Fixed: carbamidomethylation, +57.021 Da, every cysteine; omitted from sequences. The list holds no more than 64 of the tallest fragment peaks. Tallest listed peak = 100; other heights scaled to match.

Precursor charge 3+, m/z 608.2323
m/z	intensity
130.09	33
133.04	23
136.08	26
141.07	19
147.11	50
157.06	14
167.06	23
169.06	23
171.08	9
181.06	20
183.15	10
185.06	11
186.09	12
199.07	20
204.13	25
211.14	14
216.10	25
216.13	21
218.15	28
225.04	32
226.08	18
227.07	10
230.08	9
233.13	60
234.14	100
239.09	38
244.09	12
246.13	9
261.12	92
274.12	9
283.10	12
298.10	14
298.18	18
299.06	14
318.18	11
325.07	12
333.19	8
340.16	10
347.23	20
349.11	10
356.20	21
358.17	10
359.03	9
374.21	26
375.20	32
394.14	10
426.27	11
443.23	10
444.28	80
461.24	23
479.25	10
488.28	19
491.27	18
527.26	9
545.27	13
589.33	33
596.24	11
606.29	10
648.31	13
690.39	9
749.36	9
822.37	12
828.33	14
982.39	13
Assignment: NEDNACHCSEDCLAK, probability 0.99
PTMs: only the fixed ones
Calculated mass: 1821.6716 Da
Precursor mass error: +1.9 ppm
Backbone bonds with an ion: 7 of 14
Organism: Equus caballus
Measured neutral mass: 1821.675 Da
Peak identities:
| m/z | ion |
|---|---|
| 147.11 | y1 |
| 130.09 | y1-NH3 |
| 218.15 | y2 |
| 216.10 | a2 |
| 133.04 | imm C(cam) |
| 226.08 | b2-H2O |
| 491.27 | y4 |
| 982.39 | y8 |
| 244.09 | b2 |
| 822.37 | y7 |
| 606.29 | y5 |
| 227.07 | b2-NH3 |

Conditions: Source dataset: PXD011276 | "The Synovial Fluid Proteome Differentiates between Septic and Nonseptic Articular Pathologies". In terms of species, the sample is from Equus caballus. Recorded for this sample: material: synovial fluid; health: osteochondrosis; extract: ProteoMiner low-abundance protein enrichment, on-bead tryptic digest. Enzyme used for proteolysis: trypsin. Analysis was carried out on Q Exactive.